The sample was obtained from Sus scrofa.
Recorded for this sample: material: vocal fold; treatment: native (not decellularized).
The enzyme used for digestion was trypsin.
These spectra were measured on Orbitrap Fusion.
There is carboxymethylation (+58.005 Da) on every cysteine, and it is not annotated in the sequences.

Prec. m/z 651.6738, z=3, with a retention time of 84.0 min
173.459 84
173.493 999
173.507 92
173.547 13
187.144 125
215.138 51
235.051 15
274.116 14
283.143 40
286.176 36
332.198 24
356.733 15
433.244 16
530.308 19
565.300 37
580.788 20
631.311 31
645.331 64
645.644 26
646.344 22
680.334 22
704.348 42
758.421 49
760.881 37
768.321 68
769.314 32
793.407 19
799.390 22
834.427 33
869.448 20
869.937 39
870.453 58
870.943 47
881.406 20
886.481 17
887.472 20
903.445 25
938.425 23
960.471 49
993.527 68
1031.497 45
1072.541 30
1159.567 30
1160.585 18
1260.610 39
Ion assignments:
a2: 187.144
b2: 215.138
b3: 286.176
internal LAF: 332.198
b4: 433.244
y7: 646.344
y16²⁺: 704.348
y17²⁺: 760.881
y18²⁺: 834.427
y19²⁺: 869.937
y10: 903.445
y11: 960.471
b10: 993.527
y12: 1031.497
y14: 1159.567
y15: 1260.610
Peptide candidates: {"TLAFLFTGAAGADAEAGGGKK": 0.99}
Matched intensity: 26%; Bonds covered: 10 of 20; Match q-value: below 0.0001; Residues the ladder does not order: T1-L2, G8-A9, A12-A14, E15-K21